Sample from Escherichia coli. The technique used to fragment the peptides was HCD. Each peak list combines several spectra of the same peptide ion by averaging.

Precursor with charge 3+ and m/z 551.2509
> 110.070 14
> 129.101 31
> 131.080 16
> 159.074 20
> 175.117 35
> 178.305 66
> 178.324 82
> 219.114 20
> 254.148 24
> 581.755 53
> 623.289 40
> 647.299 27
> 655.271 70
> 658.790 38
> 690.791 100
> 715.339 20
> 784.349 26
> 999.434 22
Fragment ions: 175.117 (y1 +R), 647.299 (y5), 784.349 (y6 +H), 999.434 (y8 +NT), 581.755 (y9++ +Y), 655.271 (y10++ +M(ox)), 690.791 (y11++ +A), 159.074 (b2 +AS), 658.790 (y11-CH4SO++), 254.148 (b3-H2O), 131.080 (a2), 110.070 (imm(H))
Best match: ASLAM(ox)YNTHEEVDR, probability 0.99
Mods: oxidation on M5
Elemental formula: C68H106N20O26S
Theoretical neutral mass: 1650.7308 Da
Cleavages seen: 8 of 13
Protein: Cysteine desulfurase (sufS, P77444)
Protein positions: 380-393
Protein's organism: Escherichia coli